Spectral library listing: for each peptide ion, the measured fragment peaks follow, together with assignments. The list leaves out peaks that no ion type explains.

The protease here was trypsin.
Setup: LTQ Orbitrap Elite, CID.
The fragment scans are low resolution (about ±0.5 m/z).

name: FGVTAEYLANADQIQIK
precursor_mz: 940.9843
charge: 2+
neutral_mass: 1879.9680
peaks:
  - mz: 388.21
    intensity: 0.11
    ann: "y3"
  - mz: 501.42
    intensity: 0.15
    ann: "y4"
  - mz: 587.35
    intensity: 0.11
    ann: "b6-H2O"
  - mz: 629.45
    intensity: 0.16
    ann: "y5"
  - mz: 739.04
    intensity: 0.09
    ann: "y13++"
  - mz: 740.34
    intensity: 0.14
    ann: "a7"
  - mz: 744.49
    intensity: 0.34
    ann: "y6"
  - mz: 750.41
    intensity: 0.09
    ann: "b7-H2O"
  - mz: 768.45
    intensity: 0.12
    ann: "b7"
  - mz: 815.48
    intensity: 0.32
    ann: "y7"
  - mz: 863.47
    intensity: 0.25
    ann: "b8-H2O"
  - mz: 864.57
    intensity: 0.11
    ann: "b8-H2O isotope"
  - mz: 881.42
    intensity: 0.33
    ann: "b8"
  - mz: 882.49
    intensity: 0.17
    ann: "b8 isotope"
  - mz: 929.53
    intensity: 0.99
    ann: "y8"
  - mz: 930.62
    intensity: 0.26
    ann: "y8 isotope"
  - mz: 931.97
    intensity: 0.12
    ann: "p-H2O++"
  - mz: 1000.61
    intensity: 1.00
    ann: "y9"
  - mz: 1001.65
    intensity: 0.42
    ann: "y9 isotope"
  - mz: 1066.62
    intensity: 0.15
    ann: "b10"
  - mz: 1067.74
    intensity: 0.09
    ann: "b10 isotope"
  - mz: 1113.64
    intensity: 0.45
    ann: "y10"
  - mz: 1114.58
    intensity: 0.16
    ann: "y10 isotope"
  - mz: 1119.61
    intensity: 0.09
    ann: "b11-H2O"
  - mz: 1120.57
    intensity: 0.11
    ann: "b11-NH3"
  - mz: 1137.62
    intensity: 0.24
    ann: "b11"
  - mz: 1138.63
    intensity: 0.15
    ann: "b11 isotope"
  - mz: 1276.68
    intensity: 0.37
    ann: "y11"
  - mz: 1277.75
    intensity: 0.15
    ann: "y11 isotope"
  - mz: 1380.58
    intensity: 0.10
    ann: "b13"
  - mz: 1405.75
    intensity: 0.19
    ann: "y12"
  - mz: 1406.76
    intensity: 0.13
    ann: "y12 isotope"
  - mz: 1476.74
    intensity: 0.19
    ann: "y13"
  - mz: 1493.68
    intensity: 0.22
    ann: "b14"
  - mz: 1494.75
    intensity: 0.14
    ann: "b14 isotope"
Chance of being right: 0.90

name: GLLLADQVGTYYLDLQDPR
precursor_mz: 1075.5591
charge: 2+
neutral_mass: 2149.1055
peaks:
  - mz: 628.37
    intensity: 0.26
    ann: "y5"
  - mz: 743.54
    intensity: 0.24
    ann: "y6"
  - mz: 810.63
    intensity: 0.40
    ann: "b8"
  - mz: 811.60
    intensity: 0.25
    ann: "b8 isotope"
  - mz: 856.51
    intensity: 0.23
    ann: "y7"
  - mz: 968.49
    intensity: 0.13
    ann: "b10"
  - mz: 1019.46
    intensity: 0.41
    ann: "y8"
  - mz: 1131.63
    intensity: 0.26
    ann: "b11"
  - mz: 1132.65
    intensity: 0.15
    ann: "b11 isotope"
  - mz: 1182.63
    intensity: 0.26
    ann: "y9"
  - mz: 1283.73
    intensity: 0.24
    ann: "y10"
  - mz: 1294.62
    intensity: 0.23
    ann: "b12"
  - mz: 1340.64
    intensity: 1.00
    ann: "y11"
  - mz: 1341.75
    intensity: 0.57
    ann: "y11 isotope"
  - mz: 1407.69
    intensity: 0.13
    ann: "b13"
  - mz: 1408.69
    intensity: 0.13
    ann: "b13 isotope"
  - mz: 1745.94
    intensity: 0.20
    ann: "b16-H2O"
  - mz: 1763.83
    intensity: 0.17
    ann: "b16"
  - mz: 1764.89
    intensity: 0.22
    ann: "b16 isotope"
  - mz: 1878.93
    intensity: 0.18
    ann: "b17"
  - mz: 1880.02
    intensity: 0.14
    ann: "b17 isotope"
Chance of being right: 0.99

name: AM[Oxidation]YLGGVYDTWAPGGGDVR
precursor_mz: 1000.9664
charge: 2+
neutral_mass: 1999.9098
peaks:
  - mz: 503.30
    intensity: 0.08
    ann: "y5"
  - mz: 657.24
    intensity: 1.00
    ann: "y7"
  - mz: 658.37
    intensity: 0.30
    ann: "y7 isotope"
  - mz: 708.36
    intensity: 0.08
    ann: "b7"
  - mz: 728.40
    intensity: 0.46
    ann: "y8"
  - mz: 729.33
    intensity: 0.10
    ann: "y8 isotope"
  - mz: 843.36
    intensity: 0.06
    ann: "a8"
  - mz: 871.54
    intensity: 0.11
    ann: "b8"
  - mz: 914.49
    intensity: 0.13
    ann: "y9"
  - mz: 1015.52
    intensity: 0.12
    ann: "y10"
  - mz: 1087.49
    intensity: 0.06
    ann: "b10"
  - mz: 1130.55
    intensity: 0.22
    ann: "y11"
  - mz: 1131.58
    intensity: 0.13
    ann: "y11 isotope"
  - mz: 1255.57
    intensity: 0.14
    ann: "b11-H2O"
  - mz: 1293.59
    intensity: 0.24
    ann: "y12"
  - mz: 1294.50
    intensity: 0.21
    ann: "y12 isotope"
  - mz: 1344.64
    intensity: 0.53
    ann: "b12"
  - mz: 1345.48
    intensity: 0.18
    ann: "b12 isotope"
  - mz: 1449.71
    intensity: 0.09
    ann: "y14"
  - mz: 1527.80
    intensity: 0.05
    ann: "a15"
  - mz: 1619.93
    intensity: 0.06
    ann: "y16"
Chance of being right: 0.99

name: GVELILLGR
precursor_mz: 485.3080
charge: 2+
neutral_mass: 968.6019
peaks:
  - mz: 157.02
    intensity: 0.07
    ann: "b2"
  - mz: 175.01
    intensity: 0.03
    ann: "y1"
  - mz: 215.12
    intensity: 0.03
    ann: "y2-NH3"
  - mz: 232.10
    intensity: 0.43
    ann: "y2"
  - mz: 286.09
    intensity: 0.12
    ann: "b3"
  - mz: 345.24
    intensity: 0.55
    ann: "y3"
  - mz: 399.23
    intensity: 0.30
    ann: "b4"
  - mz: 400.39
    intensity: 0.02
    ann: "b4 isotope"
  - mz: 407.26
    intensity: 0.14
    ann: "y7++"
  - mz: 458.35
    intensity: 1.00
    ann: "y4"
  - mz: 476.35
    intensity: 0.23
    ann: "p-H2O++"
  - mz: 494.41
    intensity: 0.03
    ann: "b5-H2O"
  - mz: 512.35
    intensity: 0.52
    ann: "b5"
  - mz: 513.20
    intensity: 0.01
    ann: "b5 isotope"
  - mz: 571.42
    intensity: 0.57
    ann: "y5"
  - mz: 625.39
    intensity: 0.51
    ann: "b6"
  - mz: 626.25
    intensity: 0.01
    ann: "b6 isotope"
  - mz: 684.56
    intensity: 0.24
    ann: "y6"
  - mz: 710.55
    intensity: 0.03
    ann: "a7"
  - mz: 738.48
    intensity: 0.71
    ann: "b7"
  - mz: 813.59
    intensity: 0.22
    ann: "y7"
Chance of being right: 0.99

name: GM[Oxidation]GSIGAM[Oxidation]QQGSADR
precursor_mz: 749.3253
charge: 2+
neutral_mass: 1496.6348
peaks:
  - mz: 290.15
    intensity: 0.04
    ann: "y2"
  - mz: 331.10
    intensity: 0.03
    ann: "b4-H2O"
  - mz: 349.22
    intensity: 0.02
    ann: "b4"
  - mz: 361.30
    intensity: 0.05
    ann: "y3"
  - mz: 434.34
    intensity: 0.07
    ann: "a5"
  - mz: 448.30
    intensity: 0.09
    ann: "y4"
  - mz: 462.31
    intensity: 0.05
    ann: "b5"
  - mz: 505.33
    intensity: 0.31
    ann: "y5"
  - mz: 506.40
    intensity: 0.03
    ann: "y5 isotope"
  - mz: 572.38
    intensity: 0.07
    ann: "b7-H2O"
  - mz: 575.50
    intensity: 0.13
    ann: "y11++"
  - mz: 590.25
    intensity: 0.02
    ann: "b7"
  - mz: 633.42
    intensity: 0.13
    ann: "y6"
  - mz: 634.44
    intensity: 0.05
    ann: "y6 isotope"
  - mz: 638.62
    intensity: 0.09
    ann: "y13-H2O++"
  - mz: 647.51
    intensity: 0.27
    ann: "y13++"
  - mz: 719.28
    intensity: 0.06
    ann: "b8-H2O"
  - mz: 740.32
    intensity: 0.11
    ann: "p-H2O++"
  - mz: 761.47
    intensity: 0.17
    ann: "y7"
  - mz: 762.45
    intensity: 0.05
    ann: "y7 isotope"
  - mz: 847.46
    intensity: 0.04
    ann: "b9-H2O"
  - mz: 865.48
    intensity: 0.04
    ann: "b9"
  - mz: 908.47
    intensity: 0.30
    ann: "y8"
  - mz: 909.46
    intensity: 0.07
    ann: "y8 isotope"
  - mz: 975.44
    intensity: 0.06
    ann: "b10-H2O"
  - mz: 979.53
    intensity: 0.21
    ann: "y9"
  - mz: 980.53
    intensity: 0.05
    ann: "y9 isotope"
  - mz: 993.59
    intensity: 0.07
    ann: "b10"
  - mz: 994.56
    intensity: 0.02
    ann: "b10 isotope"
  - mz: 1018.57
    intensity: 0.02
    ann: "y10-H2O"
  - mz: 1019.52
    intensity: 0.05
    ann: "y10-NH3"
  - mz: 1032.56
    intensity: 0.02
    ann: "b11-H2O"
  - mz: 1036.53
    intensity: 1.00
    ann: "y10"
  - mz: 1037.49
    intensity: 0.31
    ann: "y10 isotope"
  - mz: 1050.55
    intensity: 0.02
    ann: "b11"
  - mz: 1119.53
    intensity: 0.02
    ann: "b12-H2O"
  - mz: 1120.50
    intensity: 0.02
    ann: "b12-NH3"
  - mz: 1137.52
    intensity: 0.03
    ann: "b12"
  - mz: 1149.57
    intensity: 0.16
    ann: "y11"
  - mz: 1150.61
    intensity: 0.06
    ann: "y11 isotope"
  - mz: 1190.65
    intensity: 0.02
    ann: "b13-H2O"
  - mz: 1208.58
    intensity: 0.02
    ann: "b13"
  - mz: 1236.64
    intensity: 0.04
    ann: "y12"
  - mz: 1323.55
    intensity: 0.06
    ann: "b14"
  - mz: 1324.54
    intensity: 0.03
    ann: "b14 isotope"
Chance of being right: 0.98